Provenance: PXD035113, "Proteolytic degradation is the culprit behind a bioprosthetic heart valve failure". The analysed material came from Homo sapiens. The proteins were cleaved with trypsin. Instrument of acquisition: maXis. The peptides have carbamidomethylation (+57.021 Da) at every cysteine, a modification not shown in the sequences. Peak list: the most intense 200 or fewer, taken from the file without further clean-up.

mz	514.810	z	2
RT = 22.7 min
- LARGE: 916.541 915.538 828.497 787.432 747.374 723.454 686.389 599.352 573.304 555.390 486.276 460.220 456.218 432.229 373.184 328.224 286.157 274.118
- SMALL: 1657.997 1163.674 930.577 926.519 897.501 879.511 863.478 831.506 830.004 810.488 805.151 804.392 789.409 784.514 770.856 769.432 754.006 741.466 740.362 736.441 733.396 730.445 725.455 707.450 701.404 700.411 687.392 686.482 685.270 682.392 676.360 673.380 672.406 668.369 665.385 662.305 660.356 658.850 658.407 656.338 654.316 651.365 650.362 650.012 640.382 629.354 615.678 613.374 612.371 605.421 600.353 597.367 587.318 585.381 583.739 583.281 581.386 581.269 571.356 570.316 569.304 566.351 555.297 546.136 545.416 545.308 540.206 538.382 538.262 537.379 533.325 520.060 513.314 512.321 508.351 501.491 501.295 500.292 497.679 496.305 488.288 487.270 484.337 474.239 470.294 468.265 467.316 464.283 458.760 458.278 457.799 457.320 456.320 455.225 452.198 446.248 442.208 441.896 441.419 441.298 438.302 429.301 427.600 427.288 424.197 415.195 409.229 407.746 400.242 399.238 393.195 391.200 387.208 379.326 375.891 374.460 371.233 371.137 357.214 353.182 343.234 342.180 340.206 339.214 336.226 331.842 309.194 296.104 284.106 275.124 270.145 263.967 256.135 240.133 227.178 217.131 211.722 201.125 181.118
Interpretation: IKTSKNN[-17.0265]IK (prob. 35%) or other (prob. 65%)
Observed mass: 1027.605 Da
Ion assignments:
- b3, 343.234
- y3, 357.214
- y5, 599.352
- y5 isotope, 600.353
- y6-H2O, 668.369
- b6, 672.406
- y6, 686.389
- y6 isotope, 687.392
- b7, 769.432
- y7, 787.432
- y8, 915.538
- y8 isotope, 916.541